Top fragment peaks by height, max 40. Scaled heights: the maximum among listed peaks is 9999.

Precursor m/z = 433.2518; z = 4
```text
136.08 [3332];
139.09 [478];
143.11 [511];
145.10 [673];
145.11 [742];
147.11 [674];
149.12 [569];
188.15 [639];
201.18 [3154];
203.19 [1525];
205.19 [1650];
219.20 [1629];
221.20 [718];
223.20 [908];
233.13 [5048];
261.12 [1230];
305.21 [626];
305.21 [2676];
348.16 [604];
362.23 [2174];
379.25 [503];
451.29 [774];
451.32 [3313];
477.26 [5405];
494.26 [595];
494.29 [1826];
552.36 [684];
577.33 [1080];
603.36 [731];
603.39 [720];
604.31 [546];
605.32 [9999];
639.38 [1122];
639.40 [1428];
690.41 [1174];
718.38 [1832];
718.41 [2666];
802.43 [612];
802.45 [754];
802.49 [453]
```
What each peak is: y1 +K[+304.2054] = 451.32, y2 +T = 552.36, y3 +S = 639.40, y4 +Y = 802.45, b1 +[+304.2054]-G = 362.23, b2 +D = 477.26, b3 +Q = 605.32, b4 +L = 718.41, a3 = 577.33, a4 = 690.41, int(PY-CO) = 233.13, int(PY) = 261.12, immonium Y = 136.08, tag ion = 305.21
Matches:
1) [+304.2054]-GDQLLPYSTK[+304.2054], 99%
Modifications: an iTRAQ 8-plex tag on the N-terminus and an iTRAQ 8-plex tag on K10
Calculated mass: 1728.9872 Da
Matched intensity: 62%
Backbone bonds with an ion: 8 of 9
Protein match: Transmembrane protein 43 (TMEM43, A0ABI7XBY5)
Position in protein: 269-278
Protein's organism: Felis catus
Residues whose order the peaks leave open: L5-P6

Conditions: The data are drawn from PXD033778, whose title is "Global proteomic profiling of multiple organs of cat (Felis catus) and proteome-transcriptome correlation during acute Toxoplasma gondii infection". Species sampled: Felis catus. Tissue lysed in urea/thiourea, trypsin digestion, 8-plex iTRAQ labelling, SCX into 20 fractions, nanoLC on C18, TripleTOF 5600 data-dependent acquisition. Experimental condition: time: 7 days post-infection. Cleavage enzyme: trypsin. The measurements were made on TripleTOF 5600.